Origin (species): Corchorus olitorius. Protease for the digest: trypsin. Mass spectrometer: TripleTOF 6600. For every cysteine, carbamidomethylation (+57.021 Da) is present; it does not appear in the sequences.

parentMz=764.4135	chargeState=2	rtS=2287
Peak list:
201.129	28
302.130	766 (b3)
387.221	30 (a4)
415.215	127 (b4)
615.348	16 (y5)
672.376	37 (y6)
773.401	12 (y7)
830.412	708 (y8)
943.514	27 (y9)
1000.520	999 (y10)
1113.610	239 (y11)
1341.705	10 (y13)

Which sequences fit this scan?
SVDILGLGTGPELEK (99%)